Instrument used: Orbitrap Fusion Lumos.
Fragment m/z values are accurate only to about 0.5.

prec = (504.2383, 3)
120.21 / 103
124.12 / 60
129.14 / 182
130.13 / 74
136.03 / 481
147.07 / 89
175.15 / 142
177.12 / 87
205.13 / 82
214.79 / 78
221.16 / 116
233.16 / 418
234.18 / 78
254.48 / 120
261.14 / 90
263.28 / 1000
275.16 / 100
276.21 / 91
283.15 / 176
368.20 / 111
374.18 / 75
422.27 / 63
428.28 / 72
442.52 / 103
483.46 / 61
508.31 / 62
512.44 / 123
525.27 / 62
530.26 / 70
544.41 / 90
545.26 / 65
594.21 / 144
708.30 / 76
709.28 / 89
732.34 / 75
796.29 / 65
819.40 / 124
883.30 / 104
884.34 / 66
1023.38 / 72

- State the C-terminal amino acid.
  Lysine (K)

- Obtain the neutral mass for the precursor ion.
  The expression (m/z − 1.00728) × 3 evaluates to 1509.693 Da.

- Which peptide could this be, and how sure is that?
  * LFYGM[+15.9949]SSDTAM[+15.9949]KK - 99%

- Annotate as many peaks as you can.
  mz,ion
136.03,imm. Y
233.16,a2
129.14,y1-18 or y2-18^2+
594.21,y5
883.30,y8
120.21,imm. F
442.52,y8^2+
275.16,y2
544.41,y10^2+
261.14,b2
709.28,y6
147.07,y1
884.34,y8 isotope
796.29,y7
422.27,y3

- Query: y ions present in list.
  y1, y2, y3, y5, y6, y7, y8 and y10.

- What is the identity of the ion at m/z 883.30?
  m/z 883.30 is y8: the last 8 residues (SSDTAMKK), charge 1+.

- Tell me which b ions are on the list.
  b2.